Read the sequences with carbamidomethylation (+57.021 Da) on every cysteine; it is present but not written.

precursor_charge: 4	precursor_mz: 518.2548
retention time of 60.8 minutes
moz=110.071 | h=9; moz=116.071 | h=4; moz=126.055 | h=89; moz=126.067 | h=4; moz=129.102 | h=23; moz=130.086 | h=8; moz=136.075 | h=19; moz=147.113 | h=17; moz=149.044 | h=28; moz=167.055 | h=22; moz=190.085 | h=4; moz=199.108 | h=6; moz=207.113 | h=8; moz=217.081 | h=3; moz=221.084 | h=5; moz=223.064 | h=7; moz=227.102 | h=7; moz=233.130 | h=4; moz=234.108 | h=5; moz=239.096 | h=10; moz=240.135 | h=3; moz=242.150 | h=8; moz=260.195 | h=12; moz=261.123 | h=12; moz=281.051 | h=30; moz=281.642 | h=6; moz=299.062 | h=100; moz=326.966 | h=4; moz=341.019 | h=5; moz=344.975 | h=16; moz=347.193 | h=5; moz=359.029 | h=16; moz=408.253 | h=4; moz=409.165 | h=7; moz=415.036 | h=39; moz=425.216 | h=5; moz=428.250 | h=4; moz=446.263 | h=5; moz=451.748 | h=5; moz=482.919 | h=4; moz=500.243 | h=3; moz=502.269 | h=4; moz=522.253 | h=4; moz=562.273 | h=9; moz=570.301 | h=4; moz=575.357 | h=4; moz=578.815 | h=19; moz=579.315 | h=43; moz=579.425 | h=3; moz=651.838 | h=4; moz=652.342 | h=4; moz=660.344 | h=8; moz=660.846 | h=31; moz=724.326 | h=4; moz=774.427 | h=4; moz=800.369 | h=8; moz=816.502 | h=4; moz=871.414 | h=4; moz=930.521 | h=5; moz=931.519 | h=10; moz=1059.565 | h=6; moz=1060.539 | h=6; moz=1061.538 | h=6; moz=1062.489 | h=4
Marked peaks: 425.216: y3 +SYR | 562.273: y4 +H | 281.642: y4^2+ | 774.427: y6 +LV | 451.748: y8^2+ +GA | 502.269: y9^2+ +T | 724.326: b5 | 110.071: imm(H) | 136.075: imm(Y)
Sequences that fit:
1. [Formyl]-CVHIWNTQTGALVHSYR: very weak
Neutral mass: 2068.990 Da

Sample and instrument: Sample: Mus musculus. Sample conditions: strain: Flp-In T-REx 293; material: cells; genotype: TBLR1 knockout; treatment: bait: wild-type TBLR1-mCherry. Proteins were cut into peptides with trypsin. For these spectra the fragmentation method was HCD.